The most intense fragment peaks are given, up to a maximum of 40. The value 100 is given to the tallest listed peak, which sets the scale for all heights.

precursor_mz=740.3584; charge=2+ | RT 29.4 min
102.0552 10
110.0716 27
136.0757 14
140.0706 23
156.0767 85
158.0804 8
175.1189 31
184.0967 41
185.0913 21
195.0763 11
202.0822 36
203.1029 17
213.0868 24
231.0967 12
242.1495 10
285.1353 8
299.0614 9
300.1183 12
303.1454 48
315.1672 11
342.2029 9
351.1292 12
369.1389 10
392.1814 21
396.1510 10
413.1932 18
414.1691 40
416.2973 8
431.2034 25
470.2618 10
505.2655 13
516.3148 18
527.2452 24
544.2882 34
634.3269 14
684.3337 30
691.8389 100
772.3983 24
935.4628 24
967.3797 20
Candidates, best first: {"ETSNLYK[Succinyl]IQFH": "good"}
PTMs: succinylation on K7 | Molecular formula: C67H98N16O22 | Cleavages seen: 7 of 10 | Protein: Protein NipSnap homolog 1 (Nipsnap1, O55125) | Protein's organism: Mus musculus | Cleavage: one end was not made by the enzyme | Order not shown by the fragments: E1-T2, S3-L5
Labelled peaks:
102.0552 10 a1
110.0716 27 H immonium
136.0757 14 Y immonium
140.0706 23 n/a
156.0767 85 y1
158.0804 8 n/a
175.1189 31 n/a
184.0967 41 n/a
185.0913 21 n/a
195.0763 11 n/a
202.0822 36 internal SN
203.1029 17 a2
213.0868 24 b2-H2O
231.0967 12 b2
242.1495 10 internal IQ
285.1353 8 y2-H2O
299.0614 9 n/a
300.1183 12 b3-H2O
303.1454 48 y2
315.1672 11 internal SNL
342.2029 9 internal K[Succinyl]I
351.1292 12 n/a
369.1389 10 n/a
392.1814 21 internal YK[Succinyl]
396.1510 10 n/a
413.1932 18 y3-H2O
414.1691 40 n/a
416.2973 8 n/a
431.2034 25 y3
470.2618 10 internal K[Succinyl]IQ
505.2655 13 internal LYK[Succinyl]
516.3148 18 n/a
527.2452 24 b5-H2O
544.2882 34 y4
634.3269 14 n/a
684.3337 30 n/a
691.8389 100 n/a
772.3983 24 y5
935.4628 24 y6
967.3797 20 n/a

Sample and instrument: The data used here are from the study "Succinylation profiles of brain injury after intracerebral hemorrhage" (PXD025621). Sample species: Mus musculus. The sample: strain: C57BL/6; material: brain tissue; treatment: sham (saline injection); time: 3 days after surgery; extract: succinyllysine-enriched peptides. Peptides were generated by digestion with trypsin. Fragmentation by HCD; spectra measured on Q Exactive HF.